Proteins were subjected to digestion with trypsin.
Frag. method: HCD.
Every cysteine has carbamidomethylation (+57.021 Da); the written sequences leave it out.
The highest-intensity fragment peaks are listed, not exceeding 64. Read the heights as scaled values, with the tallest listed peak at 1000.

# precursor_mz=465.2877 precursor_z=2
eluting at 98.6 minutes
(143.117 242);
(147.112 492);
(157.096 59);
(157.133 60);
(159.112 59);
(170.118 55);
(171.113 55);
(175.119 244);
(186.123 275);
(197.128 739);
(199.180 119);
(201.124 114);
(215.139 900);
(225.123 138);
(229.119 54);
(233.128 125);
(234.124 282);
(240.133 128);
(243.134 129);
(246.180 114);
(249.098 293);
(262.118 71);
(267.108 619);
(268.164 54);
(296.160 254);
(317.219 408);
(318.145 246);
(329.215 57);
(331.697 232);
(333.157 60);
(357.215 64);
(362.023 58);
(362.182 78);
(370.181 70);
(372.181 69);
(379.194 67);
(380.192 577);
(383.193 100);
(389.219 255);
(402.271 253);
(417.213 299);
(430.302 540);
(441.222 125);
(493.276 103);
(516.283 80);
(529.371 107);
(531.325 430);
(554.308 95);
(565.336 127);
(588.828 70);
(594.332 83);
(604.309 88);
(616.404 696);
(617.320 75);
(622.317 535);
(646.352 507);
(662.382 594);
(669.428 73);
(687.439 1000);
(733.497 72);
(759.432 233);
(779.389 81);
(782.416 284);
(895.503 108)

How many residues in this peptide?
9 residues.

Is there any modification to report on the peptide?
No modification to report.

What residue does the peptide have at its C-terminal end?
Residue: lysine (K).

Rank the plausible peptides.
EIASVLGIK
Estimated probability: 99%

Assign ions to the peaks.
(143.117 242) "unassigned";
(147.112 492) "y1";
(157.096 59) "unassigned";
(157.133 60) "unassigned";
(159.112 59) "unassigned";
(170.118 55) "unassigned";
(171.113 55) "unassigned";
(175.119 244) "unassigned";
(186.123 275) "unassigned";
(197.128 739) "unassigned";
(199.180 119) "unassigned";
(201.124 114) "unassigned";
(215.139 900) "a2";
(225.123 138) "b2-H2O";
(229.119 54) "unassigned";
(233.128 125) "unassigned";
(234.124 282) "unassigned";
(240.133 128) "unassigned";
(243.134 129) "b2";
(246.180 114) "unassigned";
(249.098 293) "unassigned";
(262.118 71) "unassigned";
(267.108 619) "unassigned";
(268.164 54) "unassigned";
(296.160 254) "b3-H2O";
(317.219 408) "y3";
(318.145 246) "unassigned";
(329.215 57) "unassigned";
(331.697 232) "unassigned";
(333.157 60) "unassigned";
(357.215 64) "int SVLG";
(362.023 58) "unassigned";
(362.182 78) "unassigned";
(370.181 70) "unassigned";
(372.181 69) "unassigned";
(379.194 67) "unassigned";
(380.192 577) "unassigned";
(383.193 100) "b4-H2O";
(389.219 255) "unassigned";
(402.271 253) "unassigned";
(417.213 299) "unassigned";
(430.302 540) "y4";
(441.222 125) "unassigned";
(493.276 103) "unassigned";
(516.283 80) "unassigned";
(529.371 107) "y5";
(531.325 430) "unassigned";
(554.308 95) "unassigned";
(565.336 127) "unassigned";
(588.828 70) "unassigned";
(594.332 83) "unassigned";
(604.309 88) "unassigned";
(616.404 696) "y6";
(617.320 75) "unassigned";
(622.317 535) "unassigned";
(646.352 507) "unassigned";
(662.382 594) "unassigned";
(669.428 73) "y7-H2O";
(687.439 1000) "y7";
(733.497 72) "unassigned";
(759.432 233) "unassigned";
(779.389 81) "unassigned";
(782.416 284) "unassigned";
(895.503 108) "unassigned"
Looks chimeric with: EHIIEIPYGVVK, 3+, precursor 466.27. Ions: y2 246.180, b2 267.108, b3 380.192, y4 402.271, b4 493.276, y5 565.336, b5 622.317